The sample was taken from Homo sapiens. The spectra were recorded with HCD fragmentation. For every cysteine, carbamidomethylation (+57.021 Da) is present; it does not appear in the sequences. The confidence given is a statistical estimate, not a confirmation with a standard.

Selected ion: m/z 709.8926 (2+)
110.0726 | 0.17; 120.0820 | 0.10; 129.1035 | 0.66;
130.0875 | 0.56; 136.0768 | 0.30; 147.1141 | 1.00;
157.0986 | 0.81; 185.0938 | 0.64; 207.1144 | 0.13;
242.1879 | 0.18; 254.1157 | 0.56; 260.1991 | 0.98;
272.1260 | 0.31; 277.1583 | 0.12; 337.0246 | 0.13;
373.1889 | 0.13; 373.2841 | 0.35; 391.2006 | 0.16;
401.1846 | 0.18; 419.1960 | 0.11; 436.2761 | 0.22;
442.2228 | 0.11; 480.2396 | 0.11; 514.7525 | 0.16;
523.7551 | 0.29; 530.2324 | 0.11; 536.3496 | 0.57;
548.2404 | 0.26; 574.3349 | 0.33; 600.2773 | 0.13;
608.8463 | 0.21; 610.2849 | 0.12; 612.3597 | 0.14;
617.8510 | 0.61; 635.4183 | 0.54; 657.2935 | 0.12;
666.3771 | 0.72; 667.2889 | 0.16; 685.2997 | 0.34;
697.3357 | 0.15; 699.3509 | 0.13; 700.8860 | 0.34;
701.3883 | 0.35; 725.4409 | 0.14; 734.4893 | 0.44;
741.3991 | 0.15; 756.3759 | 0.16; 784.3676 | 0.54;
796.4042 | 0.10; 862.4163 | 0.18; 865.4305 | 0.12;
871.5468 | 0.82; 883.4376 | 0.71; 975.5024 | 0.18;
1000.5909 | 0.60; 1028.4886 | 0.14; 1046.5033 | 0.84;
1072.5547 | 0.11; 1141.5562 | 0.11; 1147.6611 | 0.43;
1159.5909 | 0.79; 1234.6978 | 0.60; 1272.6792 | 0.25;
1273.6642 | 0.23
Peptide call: SPSFEHVVYLLK
Conf.: high, 99%
Not ruled out: n/a
Calculated monoisotopic mass: 1417.7606 Da
Matched intensity: 89%
Organism: Homo sapiens
Order taken from the database: none
Annotation:
147.1141  y1+ +K
260.1991  y2+ +L
373.2841  y3+ +L
536.3496  y4+ +Y
635.4183  y5+ +V
734.4893  y6+ +V
871.5468  y7+ +H
436.2761  y7++
1000.5909  y8+ +E
1147.6611  y9+ +F
574.3349  y9++
1234.6978  y10+ +S
617.8510  y10++
666.3771  y11++ +P
185.0938  b2+ +SP
272.1260  b3+ +S
419.1960  b4+ +F
548.2404  b5+ +E
685.2997  b6+ +H
784.3676  b7+ +V
883.4376  b8+ +V
442.2228  b8++
1046.5033  b9+ +Y
523.7551  b9++
1159.5909  b10+ +L
1272.6792  b11+ +L
129.1035  y1-H2O+
130.0875  y1-NH3+
242.1879  y2-H2O+
608.8463  y10-H2O++
254.1157  b3-H2O+
401.1846  b4-H2O+
530.2324  b5-H2O+
667.2889  b6-H2O+
865.4305  b8-H2O+
1028.4886  b9-H2O+
514.7525  b9-H2O++
157.0986  a2+
391.2006  a4+
756.3759  a7+
700.8860  p-H2O++
277.1583  internal-YL
697.3357  internal-PSFEHV
110.0726  imm H
120.0820  imm F
136.0768  imm Y
701.3883  p-H2O++ isotope